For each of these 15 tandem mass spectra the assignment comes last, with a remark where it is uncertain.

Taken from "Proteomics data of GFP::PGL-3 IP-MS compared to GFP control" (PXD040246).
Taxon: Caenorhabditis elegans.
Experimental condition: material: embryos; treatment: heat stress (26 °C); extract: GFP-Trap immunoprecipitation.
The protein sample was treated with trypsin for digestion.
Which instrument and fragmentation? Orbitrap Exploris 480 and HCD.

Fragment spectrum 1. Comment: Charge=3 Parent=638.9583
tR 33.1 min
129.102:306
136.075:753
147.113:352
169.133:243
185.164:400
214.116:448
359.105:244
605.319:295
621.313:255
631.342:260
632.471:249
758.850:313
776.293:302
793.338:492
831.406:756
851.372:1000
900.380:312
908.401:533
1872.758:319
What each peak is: y1 +K (147.113) | y5 (605.319) | y7 +PE (831.406) | y14^2+ (851.372) | y15^2+ +N (908.401) | b2 +VN (214.116) | b7 (793.338) | y1-18 (129.102) | b7-17 (776.293) | immonium Y (136.075)
Possible peptides:
* VNGEEIEYQPESEIEK with a sodium ion in place of a proton (+21.982 Da); the site is not settled: 40%

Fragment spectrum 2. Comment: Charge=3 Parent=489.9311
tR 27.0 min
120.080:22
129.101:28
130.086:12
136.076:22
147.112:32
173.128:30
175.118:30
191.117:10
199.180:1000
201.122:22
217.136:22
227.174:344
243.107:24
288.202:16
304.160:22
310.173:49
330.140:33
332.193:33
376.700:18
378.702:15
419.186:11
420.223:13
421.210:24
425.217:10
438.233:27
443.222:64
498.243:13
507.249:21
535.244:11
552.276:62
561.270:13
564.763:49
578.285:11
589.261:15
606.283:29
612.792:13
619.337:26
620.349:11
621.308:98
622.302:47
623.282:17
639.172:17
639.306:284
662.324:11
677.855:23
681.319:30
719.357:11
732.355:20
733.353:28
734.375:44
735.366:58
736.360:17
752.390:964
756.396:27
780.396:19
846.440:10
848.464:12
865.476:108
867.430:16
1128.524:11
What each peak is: y1 +R (175.118) | y2 +I (288.202) | y5 +ETT (619.337) | y5^2+ (310.173) | y6 +H (756.396) | y6^2+ (378.702) | y8^2+ +EQ (507.249) | y9 +N[Deamidated] (1128.524) | y9^2+ (564.763) | y10^2+ +L (621.308) | y11^2+ +I (677.855) | b2 +II (227.174) | y7-17 (867.430) | y8-18^2+ (498.243) | y10-17^2+ (612.792) | a2 (199.180)
Possible peptides:
* IILN[Deamidated]EQHETTIR: 85%
* IILNEQ[Deamidated]HETTIR: 15%
The fragments leave the site open.
Error: -1.0 ppm

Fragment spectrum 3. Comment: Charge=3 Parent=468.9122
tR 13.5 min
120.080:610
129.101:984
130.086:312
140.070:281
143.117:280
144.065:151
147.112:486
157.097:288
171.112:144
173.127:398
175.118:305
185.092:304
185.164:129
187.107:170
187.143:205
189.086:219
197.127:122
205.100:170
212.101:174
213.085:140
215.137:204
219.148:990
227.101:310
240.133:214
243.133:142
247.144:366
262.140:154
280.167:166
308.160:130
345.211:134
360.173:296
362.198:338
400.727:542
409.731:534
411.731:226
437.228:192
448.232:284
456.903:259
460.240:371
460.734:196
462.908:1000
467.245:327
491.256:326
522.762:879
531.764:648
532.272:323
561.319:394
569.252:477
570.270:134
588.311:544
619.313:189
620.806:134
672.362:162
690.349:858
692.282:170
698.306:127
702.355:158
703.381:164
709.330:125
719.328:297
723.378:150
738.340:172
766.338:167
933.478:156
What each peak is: y1 +K (147.112) | y2 +D (262.140) | y3 +K[Carboxymethyl] (448.232) | y4 +L (561.319) | y5^2+ +K (345.211) | y6^2+ +E (409.731) | y7 +D (933.478) | y7^2+ (467.245) | y8^2+ +E (531.764) | y9^2+ +I (588.311) | y1-18 (129.101) | y1-17 (130.086) | y6-18^2+ (400.727) | y8-18^2+ (522.762) | b2-18 (212.101) | b2-17 (213.085) | b5-18 (569.252) | b10-18^2+ (620.806) | precursor-18^3+ (462.908)
Possible peptides:
* QTIEDEKLK[Carboxymethyl]DK: 75%

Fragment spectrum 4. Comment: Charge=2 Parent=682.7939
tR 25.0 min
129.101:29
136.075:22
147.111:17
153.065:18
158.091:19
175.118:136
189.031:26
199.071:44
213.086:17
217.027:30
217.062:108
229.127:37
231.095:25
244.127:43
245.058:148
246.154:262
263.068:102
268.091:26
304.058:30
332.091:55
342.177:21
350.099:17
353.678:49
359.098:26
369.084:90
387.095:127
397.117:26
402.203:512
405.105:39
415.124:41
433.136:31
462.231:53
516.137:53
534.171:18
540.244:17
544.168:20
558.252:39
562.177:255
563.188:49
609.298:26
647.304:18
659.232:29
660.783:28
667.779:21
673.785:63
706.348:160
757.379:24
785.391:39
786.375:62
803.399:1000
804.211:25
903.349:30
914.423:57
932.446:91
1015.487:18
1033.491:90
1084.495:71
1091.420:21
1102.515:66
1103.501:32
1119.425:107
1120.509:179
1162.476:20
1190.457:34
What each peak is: y1 +R (175.118) | y2 +A (246.154) | y4 +SE (462.231) | y5 +F (609.298) | y6 +P (706.348) | y6^2+ (353.678) | y7 +P (803.399) | y7^2+ (402.203) | y8 +E (932.446) | y9 +T (1033.491) | y10 +S (1120.509) | b2 +M[Oxidation]D[Dehydrated] (245.058) | b3 +S (332.091) | b4 +T (433.136) | b5 +E (562.177) | b6 +P (659.232) | b8 +PF (903.349) | b10 +SE (1119.425) | b11 +A (1190.457) | y1-17 (158.091) | y2-17 (229.127) | y7-18 (785.391) | y7-17 (786.375) | y8-18 (914.423) | y9-18 (1015.487) | y10-18 (1102.515) | y10-17 (1103.501) | b3-64 (268.091) | b4-18 (415.124) | b5-18 (544.168) | a2 (217.062) | precursor-18^2+ (673.785) | TE-18 internal (213.086) | TE internal (231.095) | PPF internal (342.177) | PPFSE internal (558.252)
Possible peptides:
* M[Oxidation]D[Dehydrated]STEPPFSEAR: 40%
* M[Oxidation]DST[Dehydrated]EPPFSEAR: 30%
* M[Oxidation]DS[Dehydrated]TEPPFSEAR: 20%
The fragments leave the site open.

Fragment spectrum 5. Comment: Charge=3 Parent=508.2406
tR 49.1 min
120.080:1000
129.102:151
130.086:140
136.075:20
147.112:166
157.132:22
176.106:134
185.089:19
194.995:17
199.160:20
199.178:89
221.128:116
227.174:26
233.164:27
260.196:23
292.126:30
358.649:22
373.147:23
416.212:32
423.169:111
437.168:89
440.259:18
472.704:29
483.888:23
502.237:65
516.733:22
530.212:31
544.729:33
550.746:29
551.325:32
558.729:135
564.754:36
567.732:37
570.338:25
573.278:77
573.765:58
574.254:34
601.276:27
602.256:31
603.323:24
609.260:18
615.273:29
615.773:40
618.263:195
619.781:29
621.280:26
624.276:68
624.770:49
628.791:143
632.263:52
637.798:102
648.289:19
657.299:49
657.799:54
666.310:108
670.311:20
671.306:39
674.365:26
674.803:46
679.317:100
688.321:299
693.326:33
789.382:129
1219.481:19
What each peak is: y1 +K (147.112) | y2 +I (260.196) | y9^2+ (516.733) | y10^2+ +I (573.278) | y11^2+ +E (637.798) | y12^2+ +T (688.321) | y1-18 (129.102) | y1-17 (130.086) | y11-18^2+ (628.791) | y12-18^2+ (679.317) | a2 (221.128) | precursor-18^3+ (502.237) | SGF internal (292.126) | immonium F (120.080)
Possible peptides:
* FTEITNEVSGFIK with a calcium ion in place of two protons (+37.947 Da) (unlocalised): 90%

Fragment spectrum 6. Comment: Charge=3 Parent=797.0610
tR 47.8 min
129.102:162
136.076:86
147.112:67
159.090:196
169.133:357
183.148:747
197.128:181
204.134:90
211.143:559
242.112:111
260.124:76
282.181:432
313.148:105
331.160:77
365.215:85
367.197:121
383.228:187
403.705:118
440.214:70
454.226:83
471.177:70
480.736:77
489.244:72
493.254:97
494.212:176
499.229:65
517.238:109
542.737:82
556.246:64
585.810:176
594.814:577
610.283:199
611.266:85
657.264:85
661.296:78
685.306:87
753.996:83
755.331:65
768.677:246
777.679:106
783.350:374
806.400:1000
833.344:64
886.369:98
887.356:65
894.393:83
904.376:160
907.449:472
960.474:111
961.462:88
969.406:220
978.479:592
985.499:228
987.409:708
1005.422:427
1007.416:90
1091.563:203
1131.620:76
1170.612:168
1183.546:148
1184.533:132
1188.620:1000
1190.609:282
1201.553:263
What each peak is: y1 +K (147.112) | y4 +NE[Carbamidomethyl]Y (610.283) | y6 +PV (806.400) | y6^2+ (403.705) | y7 +T (907.449) | y7^2+ (454.226) | y8 +A (978.479) | y9 +L (1091.563) | y10 +P (1188.620) | y10^2+ (594.814) | b3 +TGT (260.124) | b4 +A (331.160) | b5 +W (517.238) | b7 +GS (661.296) | b9 +GD (833.344) | b10 +A (904.376) | b11 +T (1005.422) | b13 +PV (1201.553) | y1-18 (129.102) | y8-18 (960.474) | y8-17 (961.462) | y8-18^2+ (480.736) | y10-18 (1170.612) | y10-18^2+ (585.810) | b3-18 (242.112) | b4-18 (313.148) | b5-18 (499.229) | b6-18 (556.246) | b10-18 (886.369) | b11-18 (987.409) | a5 (489.244) | PV-28 internal (169.133) | PL-28 internal (183.148) | PV internal (197.128) | PL internal (211.143) | PLA internal (282.181) | PLAT internal (383.228) | immonium Y (136.076) | immonium W (159.090)
Possible peptides:
* TGTAWGSGDATPVPLATPVNE[Carbamidomethyl]YK: 40%
* TGTAWGSGDATPVPLATPVNEYK[Carbamidomethyl]: 5%
The fragments leave the site open.

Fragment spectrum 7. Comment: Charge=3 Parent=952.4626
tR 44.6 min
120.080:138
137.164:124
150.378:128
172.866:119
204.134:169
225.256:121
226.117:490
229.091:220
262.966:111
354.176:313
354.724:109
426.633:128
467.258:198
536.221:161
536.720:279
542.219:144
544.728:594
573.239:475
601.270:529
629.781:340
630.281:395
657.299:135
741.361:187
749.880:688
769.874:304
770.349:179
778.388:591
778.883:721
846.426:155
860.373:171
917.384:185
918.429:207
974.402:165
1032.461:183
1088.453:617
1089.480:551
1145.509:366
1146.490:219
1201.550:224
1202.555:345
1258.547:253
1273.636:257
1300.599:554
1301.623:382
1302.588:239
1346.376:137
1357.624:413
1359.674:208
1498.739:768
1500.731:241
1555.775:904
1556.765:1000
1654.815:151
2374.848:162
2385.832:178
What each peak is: y7 (846.426) | y13 (1555.775) | y13^2+ (778.388) | y14 +V (1654.815) | y23^2+ (1359.674) | b7 (860.373) | b8 +N (974.402) | b9 +N (1088.453) | b9^2+ (544.728) | b10 +I (1201.550) | b10^2+ (601.270) | b11 +V (1300.599) | y13-17^2+ (769.874) | b9-17^2+ (536.221) | PQQ internal (354.176) | PQQL internal (467.258) | immonium F (120.080) | y13^2+ iso1 (778.883) | y13 iso1 (1556.765)
Possible peptides:
* HSM[Oxidation]LNNFNNIVPQQLNEVE[Carbamidomethyl]NTAQK: 25%
* HSM[Oxidation]LNNFNNIVPQQLNEVENTAQK[Carbamidomethyl]: 5%
The fragments leave the site open.

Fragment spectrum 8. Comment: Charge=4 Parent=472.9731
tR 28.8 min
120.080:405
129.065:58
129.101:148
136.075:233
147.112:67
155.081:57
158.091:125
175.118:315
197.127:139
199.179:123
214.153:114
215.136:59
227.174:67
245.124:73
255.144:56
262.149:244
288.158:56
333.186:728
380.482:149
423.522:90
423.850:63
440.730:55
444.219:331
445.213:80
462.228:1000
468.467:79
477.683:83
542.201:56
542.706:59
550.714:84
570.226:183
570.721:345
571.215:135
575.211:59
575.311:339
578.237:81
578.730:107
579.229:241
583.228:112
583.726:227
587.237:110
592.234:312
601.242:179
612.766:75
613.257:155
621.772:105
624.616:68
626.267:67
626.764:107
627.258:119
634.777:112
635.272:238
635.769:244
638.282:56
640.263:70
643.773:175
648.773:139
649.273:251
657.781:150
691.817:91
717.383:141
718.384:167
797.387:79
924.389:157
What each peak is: y1 +R (175.118) | y2 +S (262.149) | y3 +A (333.186) | y4 +E (462.228) | y5 +L (575.311) | y5^2+ (288.158) | b9^2+ (550.714) | b10^2+ +T (601.242) | b11^2+ +L (657.781) | y1-17 (158.091) | y2-17 (245.124) | y4-18 (444.219) | b8-17^2+ (477.683) | b9-17^2+ (542.201) | b10-18^2+ (592.234) | b11-18^2+ (648.773) | b11-17^2+ (649.273) | a2 (214.153) | precursor-18^4+ (468.467) | TL-18 internal (197.127) | LL-28 internal (199.179) | TL internal (215.136) | LL internal (227.174) | b9-17^2+ iso1 (542.706)
Possible peptides:
* QIEQAPEHETLLEASR, carrying a calcium ion in place of two protons (+37.947 Da) at an undetermined site: 40%

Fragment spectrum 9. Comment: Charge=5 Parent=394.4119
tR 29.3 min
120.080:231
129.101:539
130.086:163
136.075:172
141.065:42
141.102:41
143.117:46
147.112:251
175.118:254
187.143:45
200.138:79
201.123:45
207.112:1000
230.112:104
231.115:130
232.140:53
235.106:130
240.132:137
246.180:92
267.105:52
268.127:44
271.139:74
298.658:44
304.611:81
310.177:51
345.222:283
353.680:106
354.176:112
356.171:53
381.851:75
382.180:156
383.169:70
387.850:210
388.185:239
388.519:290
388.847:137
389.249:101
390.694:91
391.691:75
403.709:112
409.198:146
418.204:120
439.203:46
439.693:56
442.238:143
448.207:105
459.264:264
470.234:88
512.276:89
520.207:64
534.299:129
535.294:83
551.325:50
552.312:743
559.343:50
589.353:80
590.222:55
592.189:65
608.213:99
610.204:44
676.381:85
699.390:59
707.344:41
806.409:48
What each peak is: y1 +K (147.112) | y2 +V (246.180) | y4 +HE (512.276) | y6^2+ +GH (353.680) | y7^2+ +E (418.204) | b2 +[Carbamidomethyl]-VN (271.139) | b6 (707.344) | b6^2+ (354.176) | b7 +V (806.409) | b7^2+ (403.709) | y1-17 (130.086) | y7-18^2+ (409.198) | a1 (129.101)
Possible peptides:
* [Carbamidomethyl]-VNLEGHVLTIEGHHEVK: 65%

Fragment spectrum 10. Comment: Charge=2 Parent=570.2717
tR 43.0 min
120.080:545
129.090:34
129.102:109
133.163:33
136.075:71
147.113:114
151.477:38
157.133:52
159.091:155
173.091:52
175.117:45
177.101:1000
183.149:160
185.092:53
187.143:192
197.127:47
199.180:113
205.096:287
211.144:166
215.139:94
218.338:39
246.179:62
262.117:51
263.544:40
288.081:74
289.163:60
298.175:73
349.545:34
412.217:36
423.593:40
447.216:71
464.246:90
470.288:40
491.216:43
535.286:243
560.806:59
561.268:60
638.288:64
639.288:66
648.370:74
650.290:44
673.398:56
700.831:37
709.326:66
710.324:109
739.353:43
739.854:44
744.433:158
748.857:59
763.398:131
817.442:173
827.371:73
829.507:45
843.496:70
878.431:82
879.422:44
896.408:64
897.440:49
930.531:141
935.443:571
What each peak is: y1 +K (147.113) | y2 +V (246.179) | y3 +W[Dioxidation] (464.246) | y4 +A (535.286) | y5 +I (648.370) | y6 +D (763.398) | y7 +D (878.431) | y8 +G (935.443) | b2 +GF (205.096) | b3 +G (262.117) | y1-18 (129.102) | y3-17 (447.216) | a2 (177.101) | precursor-18^2+ (561.268) | GDD internal (288.081) | immonium F (120.080) | immonium W (159.091)
Possible peptides:
* GFGDDIAW[Dioxidation]VK: 90%
Error: -0.6 ppm
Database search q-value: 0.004

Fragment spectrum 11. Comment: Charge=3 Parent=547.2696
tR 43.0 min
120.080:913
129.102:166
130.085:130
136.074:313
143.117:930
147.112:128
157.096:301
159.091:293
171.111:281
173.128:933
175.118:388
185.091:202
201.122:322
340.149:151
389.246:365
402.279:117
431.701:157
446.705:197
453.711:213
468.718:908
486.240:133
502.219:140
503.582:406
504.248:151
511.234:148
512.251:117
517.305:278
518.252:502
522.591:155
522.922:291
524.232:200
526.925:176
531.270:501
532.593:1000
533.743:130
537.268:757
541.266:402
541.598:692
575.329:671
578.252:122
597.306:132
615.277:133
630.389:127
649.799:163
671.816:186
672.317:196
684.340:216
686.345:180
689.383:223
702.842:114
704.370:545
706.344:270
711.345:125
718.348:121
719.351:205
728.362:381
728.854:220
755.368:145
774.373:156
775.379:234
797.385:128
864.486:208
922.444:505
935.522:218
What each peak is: y1 +R (175.118) | y3 +TL (389.246) | y4 +W (575.329) | y5 +E (704.370) | y9^2+ (615.277) | y10^2+ +L (671.816) | y11^2+ +I (728.362) | b2 +SP (185.091) | b5 +ILE[Cation:Ca] (578.252) | b8^2+ +ETK (468.718) | y11-18^2+ (719.351) | b9-18^2+ (524.232) | a2 (157.096) | precursor-18^3+ (541.266) | precursor-17^3+ (541.598) | immonium W (159.091) | y10^2+ iso1 (672.317)
Possible peptides:
* SPILEETKEWTLR + a calcium ion in place of two protons (+37.947 Da) (site open): 90%

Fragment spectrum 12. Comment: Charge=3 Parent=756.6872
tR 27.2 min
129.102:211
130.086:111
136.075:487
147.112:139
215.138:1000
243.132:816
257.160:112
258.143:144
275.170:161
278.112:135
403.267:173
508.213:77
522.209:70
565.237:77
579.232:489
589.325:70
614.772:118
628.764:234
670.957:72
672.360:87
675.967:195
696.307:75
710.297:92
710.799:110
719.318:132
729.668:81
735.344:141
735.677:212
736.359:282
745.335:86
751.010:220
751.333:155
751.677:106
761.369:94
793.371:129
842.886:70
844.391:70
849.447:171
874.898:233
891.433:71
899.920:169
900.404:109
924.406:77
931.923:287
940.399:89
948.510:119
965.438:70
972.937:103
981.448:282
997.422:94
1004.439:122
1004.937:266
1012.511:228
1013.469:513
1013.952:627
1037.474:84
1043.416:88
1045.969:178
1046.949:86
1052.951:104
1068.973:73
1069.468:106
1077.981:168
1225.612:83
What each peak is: none
Possible peptides: unknown

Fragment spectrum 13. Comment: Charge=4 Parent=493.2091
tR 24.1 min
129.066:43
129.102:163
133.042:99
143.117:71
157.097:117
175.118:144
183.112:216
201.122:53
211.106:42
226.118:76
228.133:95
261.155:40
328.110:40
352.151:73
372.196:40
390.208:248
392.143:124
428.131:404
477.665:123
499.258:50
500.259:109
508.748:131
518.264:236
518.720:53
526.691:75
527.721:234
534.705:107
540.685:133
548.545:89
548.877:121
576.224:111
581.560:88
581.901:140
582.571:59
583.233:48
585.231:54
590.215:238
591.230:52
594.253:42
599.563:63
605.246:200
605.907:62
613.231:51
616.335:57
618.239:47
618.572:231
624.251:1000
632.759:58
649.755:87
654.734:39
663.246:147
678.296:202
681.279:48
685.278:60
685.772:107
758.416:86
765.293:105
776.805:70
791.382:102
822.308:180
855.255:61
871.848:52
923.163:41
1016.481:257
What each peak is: y1 +R (175.118) | y3 +SQ (390.208) | y4 +Q (518.264) | y5 +C[Carbamidomethyl] (678.296) | y6 +L (791.382) | y8 +PQ (1016.481) | y8^2+ (508.748) | y9^2+ +D[Cation:Ca] (585.231) | y10^2+ +E (649.755) | y11^2+ +A (685.278) | y12^2+ +C[Carbamidomethyl] (765.293) | y13^2+ +N (822.308) | y14^2+ +V (871.848) | b2 +VG (157.097) | b3 +A (228.133) | y3-18 (372.196) | y4-18 (500.259) | y9-18^2+ (576.224) | a2 (129.102) | immonium C(cam) (133.042)
Possible peptides:
* VGAVNC[Carbamidomethyl]AEDPQLC[Carbamidomethyl]QSQR, carrying a calcium ion in place of two protons (+37.947 Da) at an undetermined site: 90%

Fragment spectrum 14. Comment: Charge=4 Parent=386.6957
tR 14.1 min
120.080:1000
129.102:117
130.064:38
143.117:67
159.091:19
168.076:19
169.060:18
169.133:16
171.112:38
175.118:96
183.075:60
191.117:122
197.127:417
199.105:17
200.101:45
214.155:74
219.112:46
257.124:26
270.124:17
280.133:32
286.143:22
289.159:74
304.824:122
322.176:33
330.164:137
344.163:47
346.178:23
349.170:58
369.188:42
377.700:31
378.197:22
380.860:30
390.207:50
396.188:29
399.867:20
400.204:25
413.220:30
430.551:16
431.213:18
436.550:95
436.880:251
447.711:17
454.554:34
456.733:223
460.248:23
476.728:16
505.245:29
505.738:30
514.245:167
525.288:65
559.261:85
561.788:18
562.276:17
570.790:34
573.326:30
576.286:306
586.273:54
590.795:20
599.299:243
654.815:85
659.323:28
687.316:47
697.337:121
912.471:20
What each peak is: y1 +R (175.118) | y2 +N (289.159) | y4 +HV (525.288) | y5 +D[Carbamidomethyl] (697.337) | y5^2+ (349.170) | y6^2+ +K (413.220) | y7^2+ +S (456.733) | y7^3+ (304.824) | y8^2+ +D (514.245) | y9^2+ +L (570.790) | y9^3+ (380.860) | y10^2+ +G (599.299) | y10^3+ (399.867) | b2 +FA (219.112) | y8-18^2+ (505.245) | y8-17^2+ (505.738) | y9-18^2+ (561.788) | y9-17^2+ (562.276) | y11-17^2+ (654.815) | a2 (191.117) | GL-28 internal (143.117) | GL internal (171.112) | AQ internal (200.101) | AQG internal (257.124) | immonium F (120.080) | y10^3+ iso1 (400.204)
Possible peptides:
* FAQGLDSKD[Carbamidomethyl]HVNR: 70%

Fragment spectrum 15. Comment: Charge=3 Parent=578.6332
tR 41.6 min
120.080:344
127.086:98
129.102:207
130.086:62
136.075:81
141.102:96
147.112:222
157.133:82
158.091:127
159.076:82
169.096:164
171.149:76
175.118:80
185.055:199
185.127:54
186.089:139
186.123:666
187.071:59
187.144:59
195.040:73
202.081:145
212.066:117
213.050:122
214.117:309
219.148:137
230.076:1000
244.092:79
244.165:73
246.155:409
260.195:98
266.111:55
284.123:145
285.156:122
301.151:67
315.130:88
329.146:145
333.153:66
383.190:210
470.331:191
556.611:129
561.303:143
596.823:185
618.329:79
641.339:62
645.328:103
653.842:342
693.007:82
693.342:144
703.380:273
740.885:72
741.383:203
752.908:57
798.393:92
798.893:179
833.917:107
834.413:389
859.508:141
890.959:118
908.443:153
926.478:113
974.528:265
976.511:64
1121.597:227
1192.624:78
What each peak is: y1 +K (147.112) | y2 +L (260.195) | y3^2+ +L (187.144) | y4 +P (470.331) | y7 +SC[Propionamide]K (859.508) | y8 +D (974.528) | y9 +F (1121.597) | y9^2+ (561.303) | y10 +A (1192.624) | y10^2+ (596.823) | y11^2+ +N (653.842) | y12^2+ +V (703.380) | y13^2+ +V (752.908) | b2 +DN (230.076) | b3 +V (329.146) | y1-18 (129.102) | y1-17 (130.086) | y11-17^2+ (645.328) | b2-18 (212.066) | b2-17 (213.050) | a2 (202.081) | a3 (301.151) | NV-28 internal (186.123) | NV internal (214.117) | VNA internal (285.156) | NAF internal (333.153) | immonium F (120.080)
Possible peptides:
* DNVVNAFDSC[Propionamide]KPLLK: 75%